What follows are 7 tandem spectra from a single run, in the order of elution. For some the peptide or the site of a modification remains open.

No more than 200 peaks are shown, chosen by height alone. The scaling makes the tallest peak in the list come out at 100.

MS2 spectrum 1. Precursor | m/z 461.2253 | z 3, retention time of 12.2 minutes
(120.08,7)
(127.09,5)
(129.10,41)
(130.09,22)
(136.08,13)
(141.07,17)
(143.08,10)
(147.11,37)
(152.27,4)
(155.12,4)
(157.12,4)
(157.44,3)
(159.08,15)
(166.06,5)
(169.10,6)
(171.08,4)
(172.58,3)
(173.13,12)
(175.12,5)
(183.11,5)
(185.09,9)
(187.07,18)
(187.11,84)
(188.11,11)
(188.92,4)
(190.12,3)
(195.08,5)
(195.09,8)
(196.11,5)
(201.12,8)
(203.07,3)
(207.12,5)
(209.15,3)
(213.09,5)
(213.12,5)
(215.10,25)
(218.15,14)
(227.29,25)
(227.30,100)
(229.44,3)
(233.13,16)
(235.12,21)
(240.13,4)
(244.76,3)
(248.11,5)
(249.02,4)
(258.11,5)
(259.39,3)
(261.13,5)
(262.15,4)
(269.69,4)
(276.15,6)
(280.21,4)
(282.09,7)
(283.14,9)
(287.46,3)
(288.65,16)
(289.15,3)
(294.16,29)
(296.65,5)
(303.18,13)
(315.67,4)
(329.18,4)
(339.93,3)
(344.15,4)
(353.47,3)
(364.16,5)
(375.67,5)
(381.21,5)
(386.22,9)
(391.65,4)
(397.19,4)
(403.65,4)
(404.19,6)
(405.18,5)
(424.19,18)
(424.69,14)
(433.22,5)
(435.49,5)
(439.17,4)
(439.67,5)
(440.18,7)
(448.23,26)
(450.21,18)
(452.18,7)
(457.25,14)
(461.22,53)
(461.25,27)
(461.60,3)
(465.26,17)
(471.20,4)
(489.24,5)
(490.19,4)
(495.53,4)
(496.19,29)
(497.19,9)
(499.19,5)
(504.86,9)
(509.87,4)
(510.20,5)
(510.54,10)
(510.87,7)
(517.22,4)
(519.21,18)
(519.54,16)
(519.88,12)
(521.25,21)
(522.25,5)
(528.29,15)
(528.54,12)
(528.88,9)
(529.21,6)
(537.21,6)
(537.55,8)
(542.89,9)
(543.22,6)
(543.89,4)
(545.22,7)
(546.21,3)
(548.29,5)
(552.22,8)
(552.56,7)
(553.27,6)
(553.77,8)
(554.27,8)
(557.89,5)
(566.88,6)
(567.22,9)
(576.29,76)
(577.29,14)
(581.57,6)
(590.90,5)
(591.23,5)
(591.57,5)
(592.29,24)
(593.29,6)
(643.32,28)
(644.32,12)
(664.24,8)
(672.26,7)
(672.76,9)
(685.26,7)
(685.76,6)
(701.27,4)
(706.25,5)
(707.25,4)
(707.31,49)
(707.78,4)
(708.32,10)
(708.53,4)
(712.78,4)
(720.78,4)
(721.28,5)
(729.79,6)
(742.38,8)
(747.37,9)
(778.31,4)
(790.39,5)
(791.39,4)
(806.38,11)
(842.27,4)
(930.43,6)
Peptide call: HGVPGQVDAAM[Oxidation]AGR
Confidence in the match: secure
Also possible: none in contention
Cleavages seen: 11 of 13
Protein: Vitronectin (VTN, P04004)
Identified fragments: y1 = 175.12; b2 = 195.09; b4++ = 196.11; int. DAA = 258.11; y5++ = 261.13; b3-H2O = 276.15; int. PGQ = 283.14; b6++ = 288.65; b6++ isotope = 289.15; b3 = 294.16; y6++ = 296.65; y3 = 303.18; y4-CH4SO = 386.22; b5 = 448.23; y4 = 450.21; y5-CH4SO = 457.25; y5 = 521.25; y5 isotope = 522.25; y6-CH4SO = 528.29; a6 = 548.29; b6 = 576.29; b6 isotope = 577.29; y6 = 592.29; y6 isotope = 593.29; y7-CH4SO = 643.32; y7-CH4SO isotope = 644.32; y7 = 707.31; y7 isotope = 708.32; y8-CH4SO = 742.38; b8 = 790.39; b8 isotope = 791.39; y8 = 806.38

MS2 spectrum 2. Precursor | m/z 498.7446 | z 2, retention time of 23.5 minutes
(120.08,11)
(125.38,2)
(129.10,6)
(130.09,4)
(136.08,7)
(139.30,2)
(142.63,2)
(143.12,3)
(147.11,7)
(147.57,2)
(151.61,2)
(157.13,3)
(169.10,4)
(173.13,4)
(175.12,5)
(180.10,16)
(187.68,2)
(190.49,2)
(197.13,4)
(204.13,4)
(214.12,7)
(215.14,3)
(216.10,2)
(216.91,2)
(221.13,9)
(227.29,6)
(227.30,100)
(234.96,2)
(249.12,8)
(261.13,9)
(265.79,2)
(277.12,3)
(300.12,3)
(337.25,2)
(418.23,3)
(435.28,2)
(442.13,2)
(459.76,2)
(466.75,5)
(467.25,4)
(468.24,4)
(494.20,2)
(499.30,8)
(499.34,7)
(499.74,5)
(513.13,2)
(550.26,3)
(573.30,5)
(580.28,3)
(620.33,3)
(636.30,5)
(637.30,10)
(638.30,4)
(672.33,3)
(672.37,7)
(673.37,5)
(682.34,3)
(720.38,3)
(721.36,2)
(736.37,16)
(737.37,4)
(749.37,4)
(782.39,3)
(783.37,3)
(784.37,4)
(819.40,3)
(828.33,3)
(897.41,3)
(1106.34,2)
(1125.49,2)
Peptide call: VNFAM[Oxidation]N[Deamidated]VGK
Confidence in the match: probable
Also possible: none in contention
Cleavages seen: 6 of 8
Protein: Pyruvate kinase PKM (PKM, P14618)
Identified fragments: imm F = 120.08; y1-H2O = 129.10; y1-NH3 = 130.09; y1 = 147.11; y2 = 204.13; b2 = 214.12; y4 = 418.23; prec-CH4SO++ = 466.75; prec-CH4SO++ isotope = 467.25; y6 = 636.30; y7 = 783.37; y8 = 897.41

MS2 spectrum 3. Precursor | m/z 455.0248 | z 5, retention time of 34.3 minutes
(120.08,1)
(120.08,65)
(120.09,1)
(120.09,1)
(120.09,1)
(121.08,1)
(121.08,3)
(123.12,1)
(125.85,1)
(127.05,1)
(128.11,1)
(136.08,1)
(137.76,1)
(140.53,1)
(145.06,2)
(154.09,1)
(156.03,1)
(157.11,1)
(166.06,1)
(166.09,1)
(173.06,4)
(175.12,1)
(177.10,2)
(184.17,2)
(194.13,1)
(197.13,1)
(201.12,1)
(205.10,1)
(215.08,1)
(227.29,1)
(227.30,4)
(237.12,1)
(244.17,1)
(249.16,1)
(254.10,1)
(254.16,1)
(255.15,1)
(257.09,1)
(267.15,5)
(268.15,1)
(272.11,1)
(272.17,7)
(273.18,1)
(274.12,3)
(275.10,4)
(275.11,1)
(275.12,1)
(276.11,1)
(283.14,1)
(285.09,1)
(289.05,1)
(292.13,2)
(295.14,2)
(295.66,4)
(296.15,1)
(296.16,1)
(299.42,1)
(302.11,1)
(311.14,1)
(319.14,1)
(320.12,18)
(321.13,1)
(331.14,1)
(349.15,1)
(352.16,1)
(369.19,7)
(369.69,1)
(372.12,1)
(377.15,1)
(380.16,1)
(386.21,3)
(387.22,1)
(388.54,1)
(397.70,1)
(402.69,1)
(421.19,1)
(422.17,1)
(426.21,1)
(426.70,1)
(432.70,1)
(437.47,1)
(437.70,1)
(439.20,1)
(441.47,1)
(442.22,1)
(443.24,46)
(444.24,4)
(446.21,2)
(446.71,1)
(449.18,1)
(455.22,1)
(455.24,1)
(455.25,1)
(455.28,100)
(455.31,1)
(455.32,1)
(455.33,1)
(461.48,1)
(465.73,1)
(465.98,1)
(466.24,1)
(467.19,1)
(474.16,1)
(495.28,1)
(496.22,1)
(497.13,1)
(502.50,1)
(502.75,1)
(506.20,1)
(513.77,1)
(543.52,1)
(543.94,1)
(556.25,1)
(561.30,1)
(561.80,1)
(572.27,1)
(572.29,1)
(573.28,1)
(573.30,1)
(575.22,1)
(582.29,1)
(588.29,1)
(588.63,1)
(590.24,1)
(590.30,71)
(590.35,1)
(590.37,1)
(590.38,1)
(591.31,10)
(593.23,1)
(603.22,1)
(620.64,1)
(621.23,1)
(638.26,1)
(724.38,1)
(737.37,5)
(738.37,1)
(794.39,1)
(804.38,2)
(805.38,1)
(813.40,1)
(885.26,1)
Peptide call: SIHSFMTHPEFAIEEELPR with an M+1 precursor
Confidence in the match: uncertain
Also possible: none in contention
Identified fragments: imm F = 120.08; y1-H2O = 157.11; y1 = 175.12; b2 = 201.12; y2-H2O = 254.16; y2-NH3 = 255.15; y2 = 272.17; y2 isotope = 273.18; b6++ = 352.16; int. FMT = 380.16; b7++ = 402.69; y7++ = 443.24; int. SFMT = 467.19; b5 = 572.29; b7 = 804.38; b7 isotope = 805.38

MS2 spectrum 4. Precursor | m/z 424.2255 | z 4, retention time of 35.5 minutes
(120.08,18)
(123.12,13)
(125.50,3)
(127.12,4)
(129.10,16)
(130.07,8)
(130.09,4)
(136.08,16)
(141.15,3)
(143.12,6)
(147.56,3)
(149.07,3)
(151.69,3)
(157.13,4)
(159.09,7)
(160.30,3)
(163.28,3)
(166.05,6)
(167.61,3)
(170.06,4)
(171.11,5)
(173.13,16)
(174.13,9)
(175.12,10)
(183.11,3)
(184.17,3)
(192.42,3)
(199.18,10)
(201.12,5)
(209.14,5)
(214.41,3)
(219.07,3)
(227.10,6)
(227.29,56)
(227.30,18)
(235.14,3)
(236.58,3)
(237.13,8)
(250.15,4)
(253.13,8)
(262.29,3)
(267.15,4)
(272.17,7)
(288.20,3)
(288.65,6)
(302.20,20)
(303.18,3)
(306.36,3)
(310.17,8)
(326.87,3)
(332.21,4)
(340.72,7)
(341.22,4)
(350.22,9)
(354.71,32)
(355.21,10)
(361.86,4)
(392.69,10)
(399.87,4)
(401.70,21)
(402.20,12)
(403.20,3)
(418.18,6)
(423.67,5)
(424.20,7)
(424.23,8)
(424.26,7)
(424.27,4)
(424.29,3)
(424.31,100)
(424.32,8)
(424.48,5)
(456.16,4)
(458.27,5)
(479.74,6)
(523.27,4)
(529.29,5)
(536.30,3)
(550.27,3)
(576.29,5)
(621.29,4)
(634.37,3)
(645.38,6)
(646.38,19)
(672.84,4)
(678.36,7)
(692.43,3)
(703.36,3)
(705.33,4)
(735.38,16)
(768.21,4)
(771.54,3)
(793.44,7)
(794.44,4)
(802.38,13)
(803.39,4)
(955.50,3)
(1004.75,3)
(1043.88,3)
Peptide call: HVLFGT[Dehydrated]VGVPEHTYR
Confidence in the match: favoured
Also possible: none in contention
Identified fragments: imm F = 120.08; imm Y = 136.08; y1 = 175.12; a2 = 209.14; b2 = 237.13; y4++ = 288.65; b6-H2O++ = 310.17; b3-H2O = 332.21; b3 = 350.22; y6-H2O++ = 392.69; y11+++ = 399.87; y6++ = 401.70; y6++ isotope = 402.20; prec++++ = 424.23; y8++ = 479.74; b5-H2O = 536.30; y4 = 576.29; y12++ = 672.84; y5 = 705.33; b8 = 793.44; b8 isotope = 794.44; y6 = 802.38; y6 isotope = 803.39

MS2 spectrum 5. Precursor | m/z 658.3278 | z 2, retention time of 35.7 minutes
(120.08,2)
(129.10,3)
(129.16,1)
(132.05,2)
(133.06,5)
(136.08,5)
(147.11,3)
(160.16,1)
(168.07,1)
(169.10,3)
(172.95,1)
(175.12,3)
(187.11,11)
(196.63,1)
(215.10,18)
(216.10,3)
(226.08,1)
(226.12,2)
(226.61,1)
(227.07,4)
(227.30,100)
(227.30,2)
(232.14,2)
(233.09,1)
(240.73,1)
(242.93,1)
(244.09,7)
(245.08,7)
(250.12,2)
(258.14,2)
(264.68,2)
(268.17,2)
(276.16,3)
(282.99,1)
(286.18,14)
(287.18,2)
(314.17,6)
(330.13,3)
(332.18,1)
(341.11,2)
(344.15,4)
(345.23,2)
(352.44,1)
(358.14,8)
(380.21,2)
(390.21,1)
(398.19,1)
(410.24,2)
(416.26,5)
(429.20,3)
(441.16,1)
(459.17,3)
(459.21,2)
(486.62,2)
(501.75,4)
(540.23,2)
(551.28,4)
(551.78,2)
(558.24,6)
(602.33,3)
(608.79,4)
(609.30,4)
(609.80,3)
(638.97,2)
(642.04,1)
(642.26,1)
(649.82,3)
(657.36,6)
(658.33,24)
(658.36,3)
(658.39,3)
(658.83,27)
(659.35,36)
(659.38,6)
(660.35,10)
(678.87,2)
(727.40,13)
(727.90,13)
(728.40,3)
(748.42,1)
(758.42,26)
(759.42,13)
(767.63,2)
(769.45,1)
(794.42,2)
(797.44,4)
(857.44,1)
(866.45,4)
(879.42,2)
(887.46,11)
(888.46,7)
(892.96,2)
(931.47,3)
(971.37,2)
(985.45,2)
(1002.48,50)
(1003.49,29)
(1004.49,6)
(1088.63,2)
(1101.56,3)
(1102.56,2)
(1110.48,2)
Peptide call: VN[Deamidated]VDEVGGEALGR
Confidence in the match: secure
Also possible: none in contention
Cleavages seen: 10 of 12
Protein: Hemoglobin subunit beta (HBB, P68871)
Identified fragments: y1 = 175.12; a2 = 187.11; b2 = 215.10; int. GGE-H2O = 226.08; int. DE-H2O = 227.07; y2 = 232.14; int. GGE = 244.09; int. DE = 245.08; a3 = 286.18; a3 isotope = 287.18; b3 = 314.17; int. N[Deamidated]VD = 330.13; int. VDE = 344.15; y3 = 345.23; y4 = 416.26; b4 = 429.20; int. N[Deamidated]VDE = 459.17; y10++ = 501.75; b5-H2O = 540.23; y11++ = 551.28; y11++ isotope = 551.78; b5 = 558.24; y6 = 602.33; y12++ = 608.79; y12++ isotope = 609.30; y12++ 2nd isotope = 609.80; prec++ = 658.33; prec++ isotope = 658.83; y8 = 758.42; y8 isotope = 759.42; y9 = 887.46; y9 isotope = 888.46; y10-NH3 = 985.45; y10 = 1002.48; y10 isotope = 1003.49; y10 2nd isotope = 1004.49; y11 = 1101.56; y11 isotope = 1102.56

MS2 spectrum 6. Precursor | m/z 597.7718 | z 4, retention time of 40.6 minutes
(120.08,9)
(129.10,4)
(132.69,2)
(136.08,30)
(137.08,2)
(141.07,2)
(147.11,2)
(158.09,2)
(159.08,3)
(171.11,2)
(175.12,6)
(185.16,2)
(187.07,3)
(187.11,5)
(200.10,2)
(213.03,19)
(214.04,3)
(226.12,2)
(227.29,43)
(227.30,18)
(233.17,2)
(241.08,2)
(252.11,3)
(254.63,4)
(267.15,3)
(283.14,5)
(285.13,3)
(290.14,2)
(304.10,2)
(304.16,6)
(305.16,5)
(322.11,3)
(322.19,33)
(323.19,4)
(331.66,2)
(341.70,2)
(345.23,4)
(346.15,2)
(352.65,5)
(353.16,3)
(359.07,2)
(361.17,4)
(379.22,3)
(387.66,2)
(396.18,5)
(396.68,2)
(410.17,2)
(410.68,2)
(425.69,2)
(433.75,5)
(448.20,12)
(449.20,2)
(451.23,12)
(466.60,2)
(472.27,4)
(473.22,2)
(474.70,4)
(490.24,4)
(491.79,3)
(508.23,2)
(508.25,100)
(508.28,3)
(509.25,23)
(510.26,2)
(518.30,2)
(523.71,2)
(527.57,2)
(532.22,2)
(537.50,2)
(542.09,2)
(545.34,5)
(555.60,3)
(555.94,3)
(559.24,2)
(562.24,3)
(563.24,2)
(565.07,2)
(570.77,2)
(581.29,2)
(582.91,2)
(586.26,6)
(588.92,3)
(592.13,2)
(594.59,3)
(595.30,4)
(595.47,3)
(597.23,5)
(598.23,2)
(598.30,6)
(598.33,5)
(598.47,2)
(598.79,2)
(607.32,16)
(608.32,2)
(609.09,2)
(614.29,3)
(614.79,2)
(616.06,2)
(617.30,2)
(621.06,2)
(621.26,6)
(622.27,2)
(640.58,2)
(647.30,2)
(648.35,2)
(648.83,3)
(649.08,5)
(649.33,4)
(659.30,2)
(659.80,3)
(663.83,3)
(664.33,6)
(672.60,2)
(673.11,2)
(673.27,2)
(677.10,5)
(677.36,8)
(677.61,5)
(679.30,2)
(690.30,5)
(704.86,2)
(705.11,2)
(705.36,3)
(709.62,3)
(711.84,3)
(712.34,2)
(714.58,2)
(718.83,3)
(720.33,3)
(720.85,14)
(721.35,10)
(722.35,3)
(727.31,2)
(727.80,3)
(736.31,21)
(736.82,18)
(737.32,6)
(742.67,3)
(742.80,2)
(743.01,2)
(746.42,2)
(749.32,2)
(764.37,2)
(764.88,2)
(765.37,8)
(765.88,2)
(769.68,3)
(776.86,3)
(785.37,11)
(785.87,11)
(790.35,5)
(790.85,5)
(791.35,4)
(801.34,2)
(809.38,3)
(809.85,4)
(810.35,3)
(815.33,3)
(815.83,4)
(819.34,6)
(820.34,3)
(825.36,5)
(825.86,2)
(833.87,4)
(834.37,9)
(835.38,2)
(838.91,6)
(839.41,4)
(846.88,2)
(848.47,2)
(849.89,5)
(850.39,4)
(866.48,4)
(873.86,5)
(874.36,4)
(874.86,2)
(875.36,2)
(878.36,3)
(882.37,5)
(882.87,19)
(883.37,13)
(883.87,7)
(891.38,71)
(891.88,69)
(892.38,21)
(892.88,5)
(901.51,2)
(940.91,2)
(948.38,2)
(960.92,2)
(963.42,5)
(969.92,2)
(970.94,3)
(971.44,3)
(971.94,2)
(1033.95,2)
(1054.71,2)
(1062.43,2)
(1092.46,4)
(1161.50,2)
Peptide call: YFYNQEESVRFDSDVGEFR with an M+1 precursor
Confidence in the match: probable
Also possible: none in contention
Cleavages seen: 8 of 18
Protein: HLA class II histocompatibility antigen, DRB1 beta chain (HLA-DRB1, P01911)
Identified fragments: imm F = 120.08; imm Y = 136.08; imm Y isotope = 137.08; y1-NH3 = 158.09; y1 = 175.12; y3++ = 226.12; y4++ = 254.63; a2 = 283.14; y5++ = 304.16; y2-NH3 = 305.16; y2 = 322.19; y2 isotope = 323.19; y3 = 451.23; y4-H2O = 490.24; y4 = 508.25; y4 isotope = 509.25; y4 2nd isotope = 510.26; y5 = 607.32; y5 isotope = 608.32; y10++ = 614.29; y10++ isotope = 614.79; y11++ = 663.83; y11++ isotope = 664.33; y7 = 809.38

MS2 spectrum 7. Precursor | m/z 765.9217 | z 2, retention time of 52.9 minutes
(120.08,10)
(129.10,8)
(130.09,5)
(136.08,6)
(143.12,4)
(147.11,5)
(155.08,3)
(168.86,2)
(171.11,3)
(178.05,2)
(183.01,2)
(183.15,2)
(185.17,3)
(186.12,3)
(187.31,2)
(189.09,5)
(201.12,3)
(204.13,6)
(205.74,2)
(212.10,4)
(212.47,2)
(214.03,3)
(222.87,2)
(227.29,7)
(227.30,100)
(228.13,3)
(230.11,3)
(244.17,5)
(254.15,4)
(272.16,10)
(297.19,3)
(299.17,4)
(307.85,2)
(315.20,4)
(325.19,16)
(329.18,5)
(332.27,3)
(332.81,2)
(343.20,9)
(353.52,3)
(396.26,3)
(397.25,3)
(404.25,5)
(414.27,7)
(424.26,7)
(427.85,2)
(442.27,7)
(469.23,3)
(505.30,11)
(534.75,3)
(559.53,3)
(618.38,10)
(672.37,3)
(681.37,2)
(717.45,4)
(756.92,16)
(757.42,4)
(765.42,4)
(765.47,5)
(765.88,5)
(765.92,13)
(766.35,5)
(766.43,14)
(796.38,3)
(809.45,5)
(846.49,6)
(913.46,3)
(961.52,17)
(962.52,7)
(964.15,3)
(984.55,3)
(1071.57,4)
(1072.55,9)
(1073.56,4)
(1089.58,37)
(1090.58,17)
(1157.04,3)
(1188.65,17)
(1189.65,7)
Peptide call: LEKAENQ[Deamidated]VLAMRK
Confidence in the match: secure
Also possible: none in contention
Cleavages seen: 6 of 12
Protein: B-cell receptor-associated protein 31 (BCAP31, P51572)
Identified fragments: y1-H2O = 129.10; y1-NH3 = 130.09; y1 = 147.11; int. EKA = 329.18; a4 = 414.27; b4-H2O = 424.26; b4 = 442.27; y4 = 505.30; y5 = 618.38; y6 = 717.45; prec-H2O++ = 756.92; prec-H2O++ isotope = 757.42; prec++ = 765.92; prec++ isotope = 766.43; b7-H2O = 796.38; y7 = 846.49; b8 = 913.46; y9-H2O = 1071.57; y9-NH3 = 1072.55; y9-NH3 isotope = 1073.56; y9 = 1089.58; y9 isotope = 1090.58

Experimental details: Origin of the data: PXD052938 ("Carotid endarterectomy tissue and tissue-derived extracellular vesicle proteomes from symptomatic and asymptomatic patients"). Sample: Homo sapiens. Proteolytic enzyme: trypsin. MS instrument: Orbitrap Exploris 480 | fragmentation: HCD.